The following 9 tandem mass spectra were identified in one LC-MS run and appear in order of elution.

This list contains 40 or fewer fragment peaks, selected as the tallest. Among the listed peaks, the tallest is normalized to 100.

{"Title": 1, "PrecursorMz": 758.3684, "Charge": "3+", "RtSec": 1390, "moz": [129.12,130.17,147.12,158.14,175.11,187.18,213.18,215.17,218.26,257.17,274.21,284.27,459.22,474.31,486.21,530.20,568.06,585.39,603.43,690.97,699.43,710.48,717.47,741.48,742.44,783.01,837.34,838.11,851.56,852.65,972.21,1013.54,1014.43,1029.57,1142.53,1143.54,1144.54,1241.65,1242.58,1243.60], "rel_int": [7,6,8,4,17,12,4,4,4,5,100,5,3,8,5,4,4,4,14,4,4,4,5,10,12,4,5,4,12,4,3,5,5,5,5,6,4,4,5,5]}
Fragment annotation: {"y1": 147.12, "y2": 218.26, "y5": 474.31, "y7": 710.48, "b2": 215.17, "b9": 1013.54, "b10": 1142.53, "b11": 1241.65, "y1-H2O": 129.12, "a2": 187.18}
Top candidate: DVTEERPADEVHANHVAANAK 0.90
Modifications: none
Elemental formula: C94H149N31O35
Calculated mass: 2272.0832 Da
Error: +0.1 ppm
Matched intensity: 19%
Observed mass: 2272.083 Da
Stretches of unproven order: D1-V2, T3-D9, H12-N14, H15-V16, A17-N19

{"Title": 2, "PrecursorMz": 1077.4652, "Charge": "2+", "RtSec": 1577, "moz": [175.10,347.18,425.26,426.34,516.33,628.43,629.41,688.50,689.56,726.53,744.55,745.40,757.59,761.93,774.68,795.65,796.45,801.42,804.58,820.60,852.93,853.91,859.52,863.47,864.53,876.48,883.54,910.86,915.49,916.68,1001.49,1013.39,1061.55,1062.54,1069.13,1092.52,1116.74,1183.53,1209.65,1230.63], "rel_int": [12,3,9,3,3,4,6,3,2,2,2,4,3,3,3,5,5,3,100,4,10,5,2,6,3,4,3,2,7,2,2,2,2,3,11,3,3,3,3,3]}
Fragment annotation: {"y1": 175.10, "y3": 425.26, "y7": 863.47, "y9": 1092.52, "y13 2+": 804.58, "b9": 1062.54, "y14-H2O 2+": 852.93, "y3 iso1": 426.34, "y7 iso1": 864.53}
Top candidate: NSDDDPRFDNDSVHDIHR 0.90
Modifications: none
Elemental formula: C87H128N30O35
Calculated mass: 2152.9158 Da
Error: +0.0 ppm
Matched intensity: 58%
Observed mass: 2152.916 Da
Stretches of unproven order: N1-D5, P6-D9, N10-D11, S12-D15, I16-H17

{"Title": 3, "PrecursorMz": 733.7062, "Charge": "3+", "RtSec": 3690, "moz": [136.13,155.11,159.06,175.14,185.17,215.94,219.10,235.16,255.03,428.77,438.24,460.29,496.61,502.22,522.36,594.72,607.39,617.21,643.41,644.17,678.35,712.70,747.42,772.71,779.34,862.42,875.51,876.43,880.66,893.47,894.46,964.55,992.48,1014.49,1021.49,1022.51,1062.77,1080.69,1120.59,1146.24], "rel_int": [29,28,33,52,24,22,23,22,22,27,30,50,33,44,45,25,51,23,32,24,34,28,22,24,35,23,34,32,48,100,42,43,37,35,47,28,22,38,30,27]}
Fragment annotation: {"y1": 175.14, "y4": 460.29, "y5": 607.39, "y6": 678.35, "y7": 779.34, "y8": 893.47, "y9": 992.48, "b10": 1021.49, "b11": 1120.59, "b10-H2O 2+": 502.22, "y8 iso1": 894.46, "b10 iso1": 1022.51}
Top candidate: VGTPHEVATEVSVNTAFGVER 0.99
Modifications: none
Elemental formula: C95H151N27O33
Calculated mass: 2198.0968 Da
Error: +0.0 ppm
Matched intensity: 40%
Observed mass: 2198.097 Da
Stretches of unproven order: V1-E10, G18-E20

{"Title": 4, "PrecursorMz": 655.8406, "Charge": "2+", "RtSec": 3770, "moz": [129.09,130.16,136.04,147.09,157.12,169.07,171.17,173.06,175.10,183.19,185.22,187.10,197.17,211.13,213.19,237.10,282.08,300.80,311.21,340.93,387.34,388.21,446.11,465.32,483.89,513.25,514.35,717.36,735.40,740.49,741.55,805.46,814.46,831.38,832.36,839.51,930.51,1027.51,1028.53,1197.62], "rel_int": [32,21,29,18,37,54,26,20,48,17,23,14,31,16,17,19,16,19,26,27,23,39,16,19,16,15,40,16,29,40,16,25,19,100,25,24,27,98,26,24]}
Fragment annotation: {"y1": 175.10, "y5": 717.36, "y6": 831.38, "y7": 930.51, "y8": 1027.51, "y8 2+": 514.35, "y10": 1197.62, "b2": 171.17, "y1-H2O": 157.12, "y6-NH3": 814.46, "imm. Y": 136.04, "y6 iso1": 832.36, "y8 iso1": 1028.53}
Top candidate: IGIPVNYYTDR 0.99
Modifications: none
Elemental formula: C60H91N15O18
Calculated mass: 1309.6667 Da
Error: -0.0 ppm
Matched intensity: 45%
Observed mass: 1309.667 Da
Stretches of unproven order: Y7-D10

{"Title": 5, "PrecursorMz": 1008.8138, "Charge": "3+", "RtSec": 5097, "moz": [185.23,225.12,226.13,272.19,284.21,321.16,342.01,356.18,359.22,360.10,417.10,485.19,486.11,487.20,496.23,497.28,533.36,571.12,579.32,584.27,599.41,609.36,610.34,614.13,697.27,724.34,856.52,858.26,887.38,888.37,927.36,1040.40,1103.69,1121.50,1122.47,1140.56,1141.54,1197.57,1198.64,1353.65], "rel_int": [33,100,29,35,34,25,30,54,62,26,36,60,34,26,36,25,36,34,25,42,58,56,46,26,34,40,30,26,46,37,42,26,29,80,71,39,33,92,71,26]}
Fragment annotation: {"y2": 272.19, "y3": 359.22, "y4": 496.23, "y5": 609.36, "y6": 724.34, "y7": 887.38, "y10": 1140.56, "y11": 1197.57, "y11 2+": 599.41, "b2": 225.12, "b3": 356.18, "b4": 485.19, "b5": 584.27, "b6": 697.27, "b8": 927.36, "b9": 1040.40, "y13 or b13": 1353.65, "y10 iso1": 1141.54, "y11 iso1": 1198.64}
Top candidate: SHMEVLDDLNAAGFGNGVGPGVYDIHSPR 0.99
Modifications: none
Elemental formula: C131H198N38O43S
Calculated mass: 3023.4196 Da
Error: +0.0 ppm
Matched intensity: 56%
Observed mass: 3023.420 Da
Stretches of unproven order: S1-H2, N10-V18, P20-V22, P28-R29

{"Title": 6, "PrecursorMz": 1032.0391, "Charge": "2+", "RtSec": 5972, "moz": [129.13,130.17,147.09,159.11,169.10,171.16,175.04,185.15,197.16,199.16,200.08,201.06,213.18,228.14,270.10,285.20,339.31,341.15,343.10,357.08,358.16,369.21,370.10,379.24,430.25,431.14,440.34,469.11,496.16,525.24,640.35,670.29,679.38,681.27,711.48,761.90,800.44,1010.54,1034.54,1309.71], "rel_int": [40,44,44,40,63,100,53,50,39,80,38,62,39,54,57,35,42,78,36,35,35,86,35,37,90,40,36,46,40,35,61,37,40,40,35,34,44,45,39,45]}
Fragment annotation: {"y4": 430.25, "y6": 640.35, "y10": 1034.54, "y13": 1309.71, "b2": 199.16, "b4": 369.21, "y5-H2O": 525.24, "a2": 171.16, "a5": 440.34, "imm. W": 159.11}
Top candidate: VVLGVQSAAGFAEGHPLPAGW 0.90
Modifications: none
Elemental formula: C96H143N25O26
Calculated mass: 2062.0636 Da
Error: +0.0 ppm
Matched intensity: 32%
Observed mass: 2062.064 Da
Stretches of unproven order: L3-G4, V5-A8, A9-F11, A12-H15, P16-L17, P18-W21

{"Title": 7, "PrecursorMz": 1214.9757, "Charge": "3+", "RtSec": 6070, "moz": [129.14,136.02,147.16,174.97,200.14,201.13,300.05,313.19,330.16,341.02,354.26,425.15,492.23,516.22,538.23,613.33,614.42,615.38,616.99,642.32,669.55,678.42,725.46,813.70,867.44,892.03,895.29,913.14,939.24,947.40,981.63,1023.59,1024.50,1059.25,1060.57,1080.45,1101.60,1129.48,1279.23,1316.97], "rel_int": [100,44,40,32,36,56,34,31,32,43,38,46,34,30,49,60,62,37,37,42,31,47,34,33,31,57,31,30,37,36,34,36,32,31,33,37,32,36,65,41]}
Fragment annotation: {"y1": 147.16, "y5": 516.22, "y6": 613.33, "b2": 200.14, "b3 2+": 136.02, "b6": 642.32, "b9": 913.14, "b18 3+": 616.99, "b20 2+": 1023.59, "b21 2+": 1059.25, "y1-H2O": 129.14, "y3-H2O": 313.19}
Top candidate: AKAEELGLTWLAEIGAHGVVAGPDSTLQSQPANAIK 0.90
Modifications: none
Elemental formula: C161H260N44O52
Calculated mass: 3641.9053 Da
Error: -0.0 ppm
Matched intensity: 32%
Observed mass: 3641.905 Da
Stretches of unproven order: A1-K2, E4-L6, G7-T9, W10-G18, G22-Q30, A32-I35

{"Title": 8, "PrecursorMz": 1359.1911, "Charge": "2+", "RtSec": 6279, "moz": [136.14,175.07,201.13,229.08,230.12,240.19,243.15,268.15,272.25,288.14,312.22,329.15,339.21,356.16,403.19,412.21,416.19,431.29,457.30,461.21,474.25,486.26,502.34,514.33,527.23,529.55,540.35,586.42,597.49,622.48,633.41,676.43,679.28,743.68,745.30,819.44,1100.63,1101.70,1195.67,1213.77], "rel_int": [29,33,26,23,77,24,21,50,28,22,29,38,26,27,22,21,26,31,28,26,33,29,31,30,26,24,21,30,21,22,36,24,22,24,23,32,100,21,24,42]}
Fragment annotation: {"y1": 175.07, "y6": 633.41, "y8": 819.44, "y11": 1100.63, "y12": 1213.77, "b2": 230.12, "b3": 329.15, "y4-NH3": 474.25, "b3-NH3": 312.22, "imm. Y": 136.14, "y11 iso1": 1101.70}
Top candidate: TQVPGIYAAGDC[Carbamidomethyl]TGLLPLASVAAMQGR 0.90
Modifications: carbamidomethylation on C12
Elemental formula: C117H193N33O37S2
Calculated mass: 2716.3677 Da
Error: -0.0 ppm
Matched intensity: 38%
Observed mass: 2716.368 Da
Stretches of unproven order: T1-Q2, P4-L15, P17-A19, S20-V21, A22-G26

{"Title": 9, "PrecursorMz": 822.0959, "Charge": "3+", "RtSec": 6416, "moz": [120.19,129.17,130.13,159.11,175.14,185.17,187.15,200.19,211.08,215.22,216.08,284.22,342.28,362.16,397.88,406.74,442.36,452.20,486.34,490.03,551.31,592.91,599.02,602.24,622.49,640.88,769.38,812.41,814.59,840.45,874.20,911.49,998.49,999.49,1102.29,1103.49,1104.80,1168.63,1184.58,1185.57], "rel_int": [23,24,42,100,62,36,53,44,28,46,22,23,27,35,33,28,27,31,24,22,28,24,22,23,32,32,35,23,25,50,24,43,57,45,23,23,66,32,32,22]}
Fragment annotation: {"y1": 175.14, "y3": 452.20, "y4": 551.31, "y5": 622.49, "y6": 769.38, "y7": 840.45, "y8": 911.49, "y9": 998.49, "y10": 1184.58, "y10 2+": 592.91, "y23 2+": 1168.63, "b2": 200.19, "b4": 342.28, "b9": 812.41, "b9 2+": 406.74, "b10 2+": 442.36, "b14 2+": 640.88, "imm. F": 120.19, "imm. W": 159.11, "y9 iso1": 999.49, "y10 iso1": 1185.57}
Top candidate: QAAASVGQVALVNAWSAAFAVYNR 0.99
Modifications: none
Elemental formula: C111H170N32O32
Calculated mass: 2463.2659 Da
Error: -0.0 ppm
Matched intensity: 57%
Observed mass: 2463.266 Da
Stretches of unproven order: S5-V9, L11-A14, Y22-N23

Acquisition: Taxonomy: Mycolicibacterium smegmatis. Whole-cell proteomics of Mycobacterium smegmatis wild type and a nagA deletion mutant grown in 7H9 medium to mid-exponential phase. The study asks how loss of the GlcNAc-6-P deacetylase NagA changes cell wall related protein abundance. Sample details: material: whole cells; medium: Middlebrook 7H9; time: mid-exponential phase (OD600 0.8); genotype: nagA deletion mutant. Digestion protease: trypsin. These spectra were measured on Orbitrap Fusion. Fragments were measured at unit resolution, so match them within 0.5 m/z.